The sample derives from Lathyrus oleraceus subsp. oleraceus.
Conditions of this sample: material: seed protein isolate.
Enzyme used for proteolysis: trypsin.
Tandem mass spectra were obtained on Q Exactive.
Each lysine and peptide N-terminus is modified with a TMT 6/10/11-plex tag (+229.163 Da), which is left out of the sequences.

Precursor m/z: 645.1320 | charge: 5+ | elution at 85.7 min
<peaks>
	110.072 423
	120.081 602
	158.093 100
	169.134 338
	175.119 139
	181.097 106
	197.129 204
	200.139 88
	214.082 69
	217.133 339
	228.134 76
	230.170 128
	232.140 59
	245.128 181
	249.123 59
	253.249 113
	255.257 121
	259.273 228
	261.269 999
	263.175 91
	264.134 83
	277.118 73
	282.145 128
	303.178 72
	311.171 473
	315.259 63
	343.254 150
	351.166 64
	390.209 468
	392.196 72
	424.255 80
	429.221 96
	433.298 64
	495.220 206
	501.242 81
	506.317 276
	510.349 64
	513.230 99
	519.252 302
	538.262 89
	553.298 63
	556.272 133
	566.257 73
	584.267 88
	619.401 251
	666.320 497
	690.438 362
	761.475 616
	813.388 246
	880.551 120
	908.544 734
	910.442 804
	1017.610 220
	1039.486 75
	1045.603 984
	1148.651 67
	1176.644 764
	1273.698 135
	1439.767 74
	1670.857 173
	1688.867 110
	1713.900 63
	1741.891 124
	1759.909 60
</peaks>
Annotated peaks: y1+ +R (175.12) | y2+ +G (232.14) | y3+ +A (303.18) | y4+ +S (390.21) | y5+ +E (519.25) | y6+ +F (666.32) | y7+ +F (813.39) | y8+ +P (910.44) | y9+ +E (1039.49) | b1+ +L (343.25) | b2+ +Y (506.32) | b3+ +I (619.40) | b4+ +A (690.44) | b5+ +A (761.48) | b6+ +F (908.54) | b7+ +H (1045.60) | b8+ +M (1176.64) | b9+ +P (1273.70) | b14+ (1688.87) | b15+ +A (1759.91) | y1-NH3+ (158.09) | y5-H2O+ (501.24) | b11-H2O+ (1439.77) | b14-H2O+ (1670.86) | b15-H2O+ (1741.89) | a1+ (315.26) | a6+ (880.55) | a7+ (1017.61) | a8+ (1148.65) | internal PV-CO (169.13) | internal PV (197.13) | internal NL-CO (200.14) | internal PF-CO (217.13) | internal NL (228.13) | internal PF (245.13) | internal FE-CO (249.12) | internal PPS-H2O (264.13) | internal FE (277.12) | internal PPS (282.15) | internal PVN (311.17) | internal PFF (392.20) | internal PVNL (424.26) | internal FHMP (513.23) | internal PVNLE (553.30) | immonium H (110.07) | immonium F (120.08) | cleaved tag (230.17)
Sequence: LYIAAFHMPPSSGSAPVNLEPFFESAGR
Certainty: 0.99
Mods: only the fixed ones | Chemical formula: C146[13C]4H222N35[15N]O41S | Calculated mass: 3220.6218 Da | Mass error: +0.5 ppm | Protein: p54 protein (p54, O49927) | Taxon: Pisum sativum | Measured neutral mass: 3220.624 Da | Order taken from the database: P10-S14, P16-L19